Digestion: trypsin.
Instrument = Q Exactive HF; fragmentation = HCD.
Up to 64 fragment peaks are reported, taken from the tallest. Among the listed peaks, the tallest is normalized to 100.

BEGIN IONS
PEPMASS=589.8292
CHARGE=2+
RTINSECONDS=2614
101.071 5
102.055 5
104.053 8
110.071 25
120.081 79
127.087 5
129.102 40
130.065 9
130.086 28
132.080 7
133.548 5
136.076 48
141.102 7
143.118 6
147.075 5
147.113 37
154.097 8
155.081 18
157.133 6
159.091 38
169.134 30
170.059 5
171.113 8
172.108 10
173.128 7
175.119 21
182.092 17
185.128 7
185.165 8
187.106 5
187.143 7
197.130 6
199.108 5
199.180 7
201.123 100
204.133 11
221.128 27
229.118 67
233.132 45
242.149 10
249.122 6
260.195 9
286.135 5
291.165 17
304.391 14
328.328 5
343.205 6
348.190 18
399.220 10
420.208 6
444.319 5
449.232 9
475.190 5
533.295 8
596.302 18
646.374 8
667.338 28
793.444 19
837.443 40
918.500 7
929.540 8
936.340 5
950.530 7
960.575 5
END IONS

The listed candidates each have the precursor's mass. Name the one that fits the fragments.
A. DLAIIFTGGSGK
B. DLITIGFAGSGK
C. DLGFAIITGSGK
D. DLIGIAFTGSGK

Candidate D. Matches among the b and y ions: 6 for A, 7 for B, 8 for C and 11 for D.

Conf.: good
Ion assignments:
147.11 y1
204.13 y2
291.17 y3
348.19 y4
449.23 y5
596.30 y6
667.34 y7
837.44 y9
950.53 y10
229.12 b2
399.22 b4
129.10 y1-H2O
130.09 y1-NH3
187.11 y2-NH3
201.12 a2
143.12 int IG-CO
157.13 int IA-CO
171.11 int IG
185.13 int IA
221.13 int FT-CO
242.15 int GIA
249.12 int FT
120.08 imm F